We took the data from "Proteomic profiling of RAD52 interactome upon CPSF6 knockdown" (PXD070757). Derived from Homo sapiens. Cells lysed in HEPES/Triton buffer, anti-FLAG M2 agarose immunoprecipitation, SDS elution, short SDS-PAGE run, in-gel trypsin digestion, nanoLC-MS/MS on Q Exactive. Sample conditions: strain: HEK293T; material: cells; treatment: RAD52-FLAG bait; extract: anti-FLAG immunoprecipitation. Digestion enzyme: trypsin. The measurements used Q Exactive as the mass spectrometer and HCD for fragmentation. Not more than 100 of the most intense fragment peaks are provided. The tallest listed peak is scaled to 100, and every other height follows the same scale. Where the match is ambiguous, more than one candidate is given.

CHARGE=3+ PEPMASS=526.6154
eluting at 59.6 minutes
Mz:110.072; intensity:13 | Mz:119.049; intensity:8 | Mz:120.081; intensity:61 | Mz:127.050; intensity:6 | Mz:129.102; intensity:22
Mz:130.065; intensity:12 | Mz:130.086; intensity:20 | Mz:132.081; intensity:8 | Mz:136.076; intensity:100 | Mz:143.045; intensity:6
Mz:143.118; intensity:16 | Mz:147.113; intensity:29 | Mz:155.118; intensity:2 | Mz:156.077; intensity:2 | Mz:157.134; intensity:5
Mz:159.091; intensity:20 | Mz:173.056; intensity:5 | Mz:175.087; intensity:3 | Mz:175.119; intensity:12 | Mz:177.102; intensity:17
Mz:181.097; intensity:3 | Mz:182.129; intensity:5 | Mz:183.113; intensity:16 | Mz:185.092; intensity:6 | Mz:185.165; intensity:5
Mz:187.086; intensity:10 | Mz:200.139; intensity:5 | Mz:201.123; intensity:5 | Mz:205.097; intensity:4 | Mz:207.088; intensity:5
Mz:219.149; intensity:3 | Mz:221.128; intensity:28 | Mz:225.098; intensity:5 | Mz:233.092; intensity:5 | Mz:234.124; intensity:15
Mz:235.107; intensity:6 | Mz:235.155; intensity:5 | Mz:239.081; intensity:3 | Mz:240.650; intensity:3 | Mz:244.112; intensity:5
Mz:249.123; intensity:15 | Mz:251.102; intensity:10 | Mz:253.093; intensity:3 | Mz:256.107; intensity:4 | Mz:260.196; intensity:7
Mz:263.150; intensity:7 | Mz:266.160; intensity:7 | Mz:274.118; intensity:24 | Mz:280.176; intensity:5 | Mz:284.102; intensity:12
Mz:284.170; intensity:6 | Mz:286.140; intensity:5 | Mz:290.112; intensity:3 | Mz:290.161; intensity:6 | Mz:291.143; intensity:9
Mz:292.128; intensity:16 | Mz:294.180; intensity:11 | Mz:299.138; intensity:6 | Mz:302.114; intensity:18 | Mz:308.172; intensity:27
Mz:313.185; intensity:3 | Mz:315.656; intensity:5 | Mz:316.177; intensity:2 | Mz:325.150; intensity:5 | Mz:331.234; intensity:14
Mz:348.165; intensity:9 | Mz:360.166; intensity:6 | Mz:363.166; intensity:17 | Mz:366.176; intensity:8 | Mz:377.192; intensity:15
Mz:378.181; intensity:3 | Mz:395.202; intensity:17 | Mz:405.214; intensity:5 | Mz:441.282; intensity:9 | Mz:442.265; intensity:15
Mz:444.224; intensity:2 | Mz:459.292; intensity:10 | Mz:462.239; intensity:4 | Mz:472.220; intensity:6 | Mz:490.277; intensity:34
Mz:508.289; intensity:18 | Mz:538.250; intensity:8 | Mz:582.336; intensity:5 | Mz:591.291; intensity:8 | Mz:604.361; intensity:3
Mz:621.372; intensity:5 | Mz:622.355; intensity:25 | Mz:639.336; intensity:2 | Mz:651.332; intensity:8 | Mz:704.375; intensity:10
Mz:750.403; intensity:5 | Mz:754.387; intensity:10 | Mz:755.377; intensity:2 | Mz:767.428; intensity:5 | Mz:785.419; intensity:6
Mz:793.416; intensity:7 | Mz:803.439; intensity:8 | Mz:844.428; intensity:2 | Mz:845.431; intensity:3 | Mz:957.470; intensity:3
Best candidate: (cam)-LHSLLGDYYQAIK
Confidence: 65%
Runners-up: LH(cam)SLLGDYYQAIK (prob. 5%); anything else (prob. 30%)
The peaks do not settle the modification site.
Neutral mass: 1576.824 Da
Annotated peaks (first sequence): imm Y at 136.076, b(4)-H2O at 490.277, y(1) at 147.113, b(2) at 308.172, y(5) at 622.355, y(1)-H2O at 129.102, y(1)-NH3 at 130.086, b(4) at 508.289, internal-YQA at 363.166, b(3) at 395.202, a(1) at 143.118, y(4)-NH3 at 442.265, b(3)-H2O at 377.192, y(3) at 331.234, imm H at 110.072, y(4) at 459.292, y(4)-H2O at 441.282, y(2) at 260.196, b(7) at 793.416, b(2)-H2O at 290.161, y(6) at 785.419, b(5) at 621.372, a(2) at 280.176, internal-LGD at 286.140, y(8) at 957.470, internal-QAI at 313.185